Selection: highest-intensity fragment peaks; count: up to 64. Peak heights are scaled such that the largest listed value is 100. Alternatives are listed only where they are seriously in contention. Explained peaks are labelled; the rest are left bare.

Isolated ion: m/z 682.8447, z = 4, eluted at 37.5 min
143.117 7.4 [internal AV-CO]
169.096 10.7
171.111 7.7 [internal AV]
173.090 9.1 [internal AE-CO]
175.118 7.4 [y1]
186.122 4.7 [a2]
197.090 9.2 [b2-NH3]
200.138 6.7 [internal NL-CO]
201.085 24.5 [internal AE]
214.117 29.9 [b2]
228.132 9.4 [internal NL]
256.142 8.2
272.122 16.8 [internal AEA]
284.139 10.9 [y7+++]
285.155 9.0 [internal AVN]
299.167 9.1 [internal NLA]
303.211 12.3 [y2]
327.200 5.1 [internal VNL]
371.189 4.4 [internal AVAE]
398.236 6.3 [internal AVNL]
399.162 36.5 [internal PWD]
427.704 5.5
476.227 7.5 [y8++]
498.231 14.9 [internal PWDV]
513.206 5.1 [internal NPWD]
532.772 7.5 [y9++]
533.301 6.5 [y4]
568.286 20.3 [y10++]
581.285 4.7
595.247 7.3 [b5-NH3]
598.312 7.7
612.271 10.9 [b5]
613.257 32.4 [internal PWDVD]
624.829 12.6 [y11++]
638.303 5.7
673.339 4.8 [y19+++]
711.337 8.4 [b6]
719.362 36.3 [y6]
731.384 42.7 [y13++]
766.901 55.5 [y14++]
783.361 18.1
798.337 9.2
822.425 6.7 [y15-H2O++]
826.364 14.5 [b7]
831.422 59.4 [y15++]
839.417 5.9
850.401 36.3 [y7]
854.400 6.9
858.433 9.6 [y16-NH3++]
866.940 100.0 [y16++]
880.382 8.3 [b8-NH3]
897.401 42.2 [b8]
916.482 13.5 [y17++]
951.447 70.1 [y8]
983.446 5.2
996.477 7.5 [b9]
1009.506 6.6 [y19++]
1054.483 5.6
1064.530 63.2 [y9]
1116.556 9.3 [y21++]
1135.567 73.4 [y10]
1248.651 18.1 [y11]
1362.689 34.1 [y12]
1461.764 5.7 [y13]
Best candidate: VNPWDVDAVAEAVNLALTMGETEKR - 0.99
Molecular formula: C118H190N32O40S
Calculated mass: 2727.3538 Da
Mass error: -1.5 ppm
Cleavages seen: 20 of 24
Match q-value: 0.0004
Measured neutral mass: 2727.350 Da

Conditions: Taxonomy: Arabidopsis thaliana. Proteins were subjected to digestion with trypsin.